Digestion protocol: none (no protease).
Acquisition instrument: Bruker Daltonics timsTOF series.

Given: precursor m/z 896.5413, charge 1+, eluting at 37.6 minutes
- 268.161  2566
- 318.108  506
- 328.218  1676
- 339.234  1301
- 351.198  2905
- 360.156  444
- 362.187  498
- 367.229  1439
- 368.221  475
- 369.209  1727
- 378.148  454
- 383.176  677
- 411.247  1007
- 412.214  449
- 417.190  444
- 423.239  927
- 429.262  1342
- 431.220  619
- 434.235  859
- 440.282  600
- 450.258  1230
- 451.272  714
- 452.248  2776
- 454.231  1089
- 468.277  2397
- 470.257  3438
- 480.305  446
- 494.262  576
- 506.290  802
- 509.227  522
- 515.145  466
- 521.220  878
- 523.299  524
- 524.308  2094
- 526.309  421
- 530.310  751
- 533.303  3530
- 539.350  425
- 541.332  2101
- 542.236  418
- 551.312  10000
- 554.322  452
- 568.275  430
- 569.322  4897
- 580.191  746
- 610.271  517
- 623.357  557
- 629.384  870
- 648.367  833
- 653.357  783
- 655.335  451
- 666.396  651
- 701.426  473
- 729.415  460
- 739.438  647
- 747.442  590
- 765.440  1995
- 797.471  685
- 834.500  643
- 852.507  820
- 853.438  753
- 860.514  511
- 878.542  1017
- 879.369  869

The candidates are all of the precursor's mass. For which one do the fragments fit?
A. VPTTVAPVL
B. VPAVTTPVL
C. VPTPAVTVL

(B)

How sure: high, 99%
Identified fragments:
b3+	268.161
y3+	328.218
a4+	339.234
b4+	367.229
int PAVT	369.209
y4-H2O+	411.247
y4+	429.262
a5+	440.282
b5-H2O+	450.258
b5+	468.277
int PAVTT	470.257
y5+	530.310
a6+	541.332
b6-H2O+	551.312
b6+	569.322
y6+	629.384
b7-H2O+	648.367
b8-H2O+	747.442
b8+	765.440
y8+	797.471
prec-H2O+	878.542